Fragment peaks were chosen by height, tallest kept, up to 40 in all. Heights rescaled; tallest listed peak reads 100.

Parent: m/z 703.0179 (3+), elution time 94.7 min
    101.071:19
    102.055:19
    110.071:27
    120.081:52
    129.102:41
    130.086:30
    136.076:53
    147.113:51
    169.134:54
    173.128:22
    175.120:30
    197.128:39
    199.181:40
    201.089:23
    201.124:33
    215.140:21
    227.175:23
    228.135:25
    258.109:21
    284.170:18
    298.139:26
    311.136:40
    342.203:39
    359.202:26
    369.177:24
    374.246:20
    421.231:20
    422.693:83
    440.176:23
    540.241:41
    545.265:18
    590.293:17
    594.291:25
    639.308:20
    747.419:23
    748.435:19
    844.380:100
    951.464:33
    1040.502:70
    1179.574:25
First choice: (pyro)-QSVANGVEISVPVPSDADSPR
ID confidence: strong
Modified residues: cyclisation to pyroglutamate on the N-terminus | Monoisotopic mass: 2106.0229 Da | Error: +4.2 ppm | Share of listed intensity explained: 36% | Bond coverage: 9 of 20 | Order taken from the database: Q1-V3, N5-G6, E8-V11, P12-V13, P14-D16, A17-D18, S19-P20
Fragment matches:
    101.071:19 = Imm-Q
    102.055:19 = Imm-E
    110.071:27 = ?
    120.081:52 = ?
    129.102:41 = ?
    130.086:30 = ?
    136.076:53 = ?
    147.113:51 = ?
    169.134:54 = ?
    173.128:22 = ?
    175.120:30 = y(1)
    197.128:39 = ?
    199.181:40 = ?
    201.089:23 = ?
    201.124:33 = ?
    215.140:21 = ?
    227.175:23 = ?
    228.135:25 = ?
    258.109:21 = ?
    284.170:18 = ?
    298.139:26 = b(3)
    311.136:40 = ?
    342.203:39 = ?
    359.202:26 = y(3)
    369.177:24 = b(4)
    374.246:20 = ?
    421.231:20 = ?
    422.693:83 = y(8)^2+
    440.176:23 = ?
    540.241:41 = b(6)
    545.265:18 = y(5)
    590.293:17 = ?
    594.291:25 = ?
    639.308:20 = b(7)
    747.419:23 = ?
    748.435:19 = ?
    844.380:100 = y(8)
    951.464:33 = ?
    1040.502:70 = y(10)
    1179.574:25 = ?
Further peaks fit a co-eluting peptide: LLDIAC(cam)WIHHK, 2+, precursor 703.37. Ions: y(1) 147.113, b(2) 227.175, y(2) 284.170, b(3) 342.203, y(3) 421.231, y(7) 951.464, y(9) 1179.574

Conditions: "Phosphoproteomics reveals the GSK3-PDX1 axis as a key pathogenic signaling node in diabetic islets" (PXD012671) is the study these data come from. The study covers Homo sapiens and Mus musculus. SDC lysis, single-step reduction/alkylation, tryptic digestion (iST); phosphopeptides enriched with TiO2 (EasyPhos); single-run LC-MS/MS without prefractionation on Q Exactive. Experimental condition: material: pancreatic islets. The proteins were cleaved with trypsin. Setup: Q Exactive, HCD.